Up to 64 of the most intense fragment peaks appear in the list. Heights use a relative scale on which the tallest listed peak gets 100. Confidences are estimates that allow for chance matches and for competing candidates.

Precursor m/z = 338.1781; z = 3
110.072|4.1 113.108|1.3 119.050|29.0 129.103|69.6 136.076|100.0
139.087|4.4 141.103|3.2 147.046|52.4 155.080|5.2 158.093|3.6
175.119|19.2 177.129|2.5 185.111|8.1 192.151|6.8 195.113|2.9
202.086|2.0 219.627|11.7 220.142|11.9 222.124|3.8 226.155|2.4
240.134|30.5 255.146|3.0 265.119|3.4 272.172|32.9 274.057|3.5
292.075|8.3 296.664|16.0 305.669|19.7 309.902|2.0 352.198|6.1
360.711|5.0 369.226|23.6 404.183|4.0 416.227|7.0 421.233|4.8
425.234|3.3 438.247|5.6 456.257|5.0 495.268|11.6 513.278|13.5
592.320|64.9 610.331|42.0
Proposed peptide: unknown
Measured neutral mass: 1011.512 Da

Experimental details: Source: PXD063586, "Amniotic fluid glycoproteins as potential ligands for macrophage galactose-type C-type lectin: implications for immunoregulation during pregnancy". Derived from Homo sapiens. The study tests whether human amniotic fluid glycoproteins bind the macrophage galactose-type C-type lectin (MGL, CLEC10A), a possible immunoregulatory route during pregnancy. Amniotic fluid proteins were isolated by MGL pull-down and by the GalNAc-binding lectins WFL and VVL, and identified by LC-MS/MS. MGL-isolated proteins were also separated by gel into fractions. Recorded for this sample: material: amniotic fluid. Digestion protease: trypsin. The mass spectrometer was Orbitrap Exploris 480.